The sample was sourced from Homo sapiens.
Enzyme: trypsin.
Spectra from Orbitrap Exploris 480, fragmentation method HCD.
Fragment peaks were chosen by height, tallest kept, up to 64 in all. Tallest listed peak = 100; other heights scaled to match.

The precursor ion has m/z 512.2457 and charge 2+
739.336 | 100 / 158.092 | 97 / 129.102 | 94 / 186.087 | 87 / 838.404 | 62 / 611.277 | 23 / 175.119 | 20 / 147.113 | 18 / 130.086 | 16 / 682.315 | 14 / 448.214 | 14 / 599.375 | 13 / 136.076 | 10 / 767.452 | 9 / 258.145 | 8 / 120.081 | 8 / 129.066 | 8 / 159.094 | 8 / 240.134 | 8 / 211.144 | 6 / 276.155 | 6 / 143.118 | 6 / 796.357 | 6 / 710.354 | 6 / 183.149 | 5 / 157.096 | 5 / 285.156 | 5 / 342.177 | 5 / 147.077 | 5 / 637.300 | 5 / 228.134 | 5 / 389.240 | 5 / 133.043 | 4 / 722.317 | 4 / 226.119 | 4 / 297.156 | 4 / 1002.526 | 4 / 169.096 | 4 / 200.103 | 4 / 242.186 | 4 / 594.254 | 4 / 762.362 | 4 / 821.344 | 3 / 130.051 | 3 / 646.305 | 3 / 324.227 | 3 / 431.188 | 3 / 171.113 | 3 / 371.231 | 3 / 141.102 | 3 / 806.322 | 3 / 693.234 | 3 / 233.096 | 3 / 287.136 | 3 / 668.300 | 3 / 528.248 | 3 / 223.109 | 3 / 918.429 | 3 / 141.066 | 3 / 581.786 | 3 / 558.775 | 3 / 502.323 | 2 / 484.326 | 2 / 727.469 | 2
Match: (+57.02)-GAVGAYGSER [0.70]
Measured neutral mass: 1022.477 Da
Marked peaks:
739.34	y7
158.09	a2
129.10	internal-VG-CO
186.09	b2
838.40	y8
611.28	y5
175.12	y1
682.32	y6
448.21	y4
136.08	immonium Y
129.07	internal-GA
159.09	a2 isotope
143.12	internal-AV-CO
157.10	internal-VG
285.16	b3
342.18	b4
228.13	internal-AVG
722.32	y7-NH3
594.25	y5-NH3
431.19	y4-NH3
171.11	internal-AV
287.14	y2-NH3